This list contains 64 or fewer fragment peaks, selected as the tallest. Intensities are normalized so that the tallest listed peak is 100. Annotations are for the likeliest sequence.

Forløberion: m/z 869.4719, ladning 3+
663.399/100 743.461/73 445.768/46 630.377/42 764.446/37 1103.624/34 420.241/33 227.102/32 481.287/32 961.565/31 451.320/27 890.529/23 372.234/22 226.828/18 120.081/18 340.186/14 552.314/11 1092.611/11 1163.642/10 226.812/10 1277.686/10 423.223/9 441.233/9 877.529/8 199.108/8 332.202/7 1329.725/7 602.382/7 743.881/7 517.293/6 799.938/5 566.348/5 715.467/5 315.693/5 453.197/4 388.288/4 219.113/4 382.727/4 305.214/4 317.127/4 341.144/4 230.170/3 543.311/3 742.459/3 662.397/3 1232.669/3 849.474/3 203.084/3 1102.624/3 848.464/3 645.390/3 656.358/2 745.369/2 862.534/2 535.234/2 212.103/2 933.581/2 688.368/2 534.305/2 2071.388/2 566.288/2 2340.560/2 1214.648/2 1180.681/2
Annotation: {"y1": 451.320, "y2": 566.348, "y3": 663.399, "y3++": 332.202, "y4": 764.446, "y4++": 382.727, "y5": 877.529, "y7": 1103.624, "y7++": 552.314, "y8": 1232.669, "y9": 1329.725, "b1": 420.241, "b2": 517.293, "b3": 630.377, "b4": 743.461, "b5": 890.529, "b6": 961.565, "b7": 1092.611, "b8": 1163.642, "b9": 1277.686, "y3-H2O": 645.390, "y7-H2O++": 543.311, "y8-H2O": 1214.648, "y9-H2O++": 656.358, "a3": 602.382, "a4": 715.467, "a5": 862.534, "int. TP": 199.108, "int. AM": 203.084, "int. NP": 212.103, "int. FA": 219.113, "int. PE": 227.102, "int. MAN": 317.127, "int. PEI": 340.186, "int. NPE": 341.144, "int. PEIT": 441.233, "int. PEPE": 453.197, "Imm-F": 120.081, "tag ion": 305.214}
Assignment: [+304.2071]-DPIIFAMANPEPEITPDK[+304.2071] (99%)
Formula: C106[13C]14H190N22[15N]4O35S
Precursor mass error: -0.8 ppm
Observed mass: 2605.394 Da
Stretches of unproven order: P12-E13

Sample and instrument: This one is from Bdellovibrio bacteriovorus HD100. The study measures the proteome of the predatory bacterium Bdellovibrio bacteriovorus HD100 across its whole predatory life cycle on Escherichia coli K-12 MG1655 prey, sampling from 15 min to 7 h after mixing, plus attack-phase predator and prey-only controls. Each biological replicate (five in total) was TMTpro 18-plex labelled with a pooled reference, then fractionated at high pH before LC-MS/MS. Sample details: strain: HD100 and K-12 MG1655; material: cell pellet; genotype: wild type; medium: Ca/HEPES buffer. The digest was prepared with trypsin. What were the spectra measured on? Orbitrap Fusion Lumos.